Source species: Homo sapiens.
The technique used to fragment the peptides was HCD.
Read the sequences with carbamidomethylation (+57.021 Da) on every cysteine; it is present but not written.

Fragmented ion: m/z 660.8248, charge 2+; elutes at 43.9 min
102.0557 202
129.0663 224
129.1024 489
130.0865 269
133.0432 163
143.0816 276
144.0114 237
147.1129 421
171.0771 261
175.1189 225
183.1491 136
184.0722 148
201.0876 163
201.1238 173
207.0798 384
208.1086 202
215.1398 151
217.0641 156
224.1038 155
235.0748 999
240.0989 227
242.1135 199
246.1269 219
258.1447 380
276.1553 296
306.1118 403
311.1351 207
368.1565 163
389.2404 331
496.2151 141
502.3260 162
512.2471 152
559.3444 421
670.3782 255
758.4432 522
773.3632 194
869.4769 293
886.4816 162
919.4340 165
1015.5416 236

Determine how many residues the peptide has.
Residue count: 12.

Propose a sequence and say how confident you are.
{"M(ox)SAEQAQGLLEK": "firm"}

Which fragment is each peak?
y1 at 147.1129, y2 at 276.1553, y3 at 389.2404, y4 at 502.3260, y5 at 559.3444, y7 at 758.4432, y9 at 1015.5416, b2 at 235.0748, b3 at 306.1118, y1-H2O at 129.1024, y1-NH3 at 130.0865, y2-H2O at 258.1447, y6-NH3 at 670.3782, y8-NH3 at 869.4769, b2-CH4SO at 171.0771, b2-H2O at 217.0641, b3-CH4SO at 242.1135, a2 at 207.0798, int(AE) at 201.0876, E immonium at 102.0557